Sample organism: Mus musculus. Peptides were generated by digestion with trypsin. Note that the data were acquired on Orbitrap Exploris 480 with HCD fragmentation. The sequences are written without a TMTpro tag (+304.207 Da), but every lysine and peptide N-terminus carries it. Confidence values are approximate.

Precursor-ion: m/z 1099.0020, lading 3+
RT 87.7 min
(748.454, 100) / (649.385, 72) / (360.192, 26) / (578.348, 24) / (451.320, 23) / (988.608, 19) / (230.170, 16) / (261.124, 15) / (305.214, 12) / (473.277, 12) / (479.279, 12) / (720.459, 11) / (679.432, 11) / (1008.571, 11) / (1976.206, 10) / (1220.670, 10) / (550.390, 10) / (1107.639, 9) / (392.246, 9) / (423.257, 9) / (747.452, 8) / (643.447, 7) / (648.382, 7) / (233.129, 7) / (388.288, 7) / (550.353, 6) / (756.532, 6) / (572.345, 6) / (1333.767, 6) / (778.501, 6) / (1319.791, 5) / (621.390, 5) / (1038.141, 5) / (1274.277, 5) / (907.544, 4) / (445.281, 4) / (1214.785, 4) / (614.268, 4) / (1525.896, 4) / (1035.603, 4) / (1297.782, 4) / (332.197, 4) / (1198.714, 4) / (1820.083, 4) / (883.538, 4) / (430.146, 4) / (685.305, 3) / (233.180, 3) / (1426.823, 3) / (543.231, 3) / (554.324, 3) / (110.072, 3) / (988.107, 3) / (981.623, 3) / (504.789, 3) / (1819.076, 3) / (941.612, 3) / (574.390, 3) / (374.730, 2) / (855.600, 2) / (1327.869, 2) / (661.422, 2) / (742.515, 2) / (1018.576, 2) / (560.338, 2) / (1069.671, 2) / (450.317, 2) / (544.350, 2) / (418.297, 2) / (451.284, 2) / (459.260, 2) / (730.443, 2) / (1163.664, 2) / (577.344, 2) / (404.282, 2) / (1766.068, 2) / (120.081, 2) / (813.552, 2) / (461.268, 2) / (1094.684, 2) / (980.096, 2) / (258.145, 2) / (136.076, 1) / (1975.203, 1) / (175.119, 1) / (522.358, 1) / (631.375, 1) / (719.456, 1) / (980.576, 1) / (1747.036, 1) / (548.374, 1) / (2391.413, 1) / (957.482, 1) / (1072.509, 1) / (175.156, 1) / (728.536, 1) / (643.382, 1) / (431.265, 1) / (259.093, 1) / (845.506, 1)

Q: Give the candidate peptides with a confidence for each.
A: SSVAVPYVIVPLKIGQQEVEVK
Estimated confidence: 0.99
Next best: n/a

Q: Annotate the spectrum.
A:
136.08 → Imm-Y
233.13 → internal PY-CO
258.15 → internal SVA
261.12 → internal PY
305.21 → cleaved tag
360.19 → internal VPY
392.25 → b1
451.28 → a2
451.32 → y1
459.26 → internal VPYV
461.27 → b2-H2O
473.28 → internal PYVI
479.28 → b2
550.35 → a3
550.39 → y2
560.34 → b3-H2O
572.35 → internal PYVIV
578.35 → b3
621.39 → a4
631.38 → b4-H2O
643.45 → internal PLK
649.39 → b4
661.42 → y3-H2O
679.43 → y3
720.46 → a5
730.44 → b5-H2O
742.52 → internal VPLK
748.45 → b5
756.53 → internal PLKI
778.50 → y4
813.55 → internal PLKIG
845.51 → b6
883.54 → y10 2+
907.54 → y5
941.61 → internal PLKIGQ
980.10 → y12-NH3 2+
980.58 → a7
981.62 → b13 2+
988.61 → y12 2+
1008.57 → b7
1018.58 → y6-NH3
1035.60 → y6
1094.68 → y14 2+
1107.64 → b8
1163.66 → y7
1274.28 → y17 2+
1319.79 → b10
1333.77 → y9
1766.07 → y10
1976.21 → y12